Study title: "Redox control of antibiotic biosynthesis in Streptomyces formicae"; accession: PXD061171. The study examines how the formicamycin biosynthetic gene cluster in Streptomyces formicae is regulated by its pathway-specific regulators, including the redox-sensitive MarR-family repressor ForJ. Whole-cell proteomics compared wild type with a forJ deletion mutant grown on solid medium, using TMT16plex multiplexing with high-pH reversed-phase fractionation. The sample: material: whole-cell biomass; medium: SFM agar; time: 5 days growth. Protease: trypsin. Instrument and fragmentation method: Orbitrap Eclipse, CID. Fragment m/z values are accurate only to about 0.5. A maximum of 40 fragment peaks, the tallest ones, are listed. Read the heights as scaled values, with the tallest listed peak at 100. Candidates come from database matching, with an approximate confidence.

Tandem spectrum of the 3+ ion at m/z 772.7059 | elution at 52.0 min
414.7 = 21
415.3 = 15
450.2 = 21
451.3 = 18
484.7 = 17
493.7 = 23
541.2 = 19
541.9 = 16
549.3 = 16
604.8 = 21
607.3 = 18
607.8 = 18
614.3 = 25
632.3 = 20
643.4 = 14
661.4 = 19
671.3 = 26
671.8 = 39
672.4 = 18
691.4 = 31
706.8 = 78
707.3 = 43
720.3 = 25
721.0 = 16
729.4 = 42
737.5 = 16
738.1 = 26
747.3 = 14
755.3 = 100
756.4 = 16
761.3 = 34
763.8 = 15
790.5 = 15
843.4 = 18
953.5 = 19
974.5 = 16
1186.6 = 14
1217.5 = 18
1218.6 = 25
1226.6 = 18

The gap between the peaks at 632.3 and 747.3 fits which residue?
Gap 115.0: aspartate (D), residue mass 115.0.

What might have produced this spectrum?
(tmtpro)-EDAAHASLNENLDEAEQR
Match confidence: 99%
Not ruled out: -

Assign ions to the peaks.
671.8  b10++
691.4  b4
614.3  y5-H2O
493.7  b7++
450.2  b6++
414.7  b5++
632.3  y5
1217.5  y10
607.3  b9++
843.4  y7-NH3 or b13++
974.5  y8
549.3  b2
747.3  y6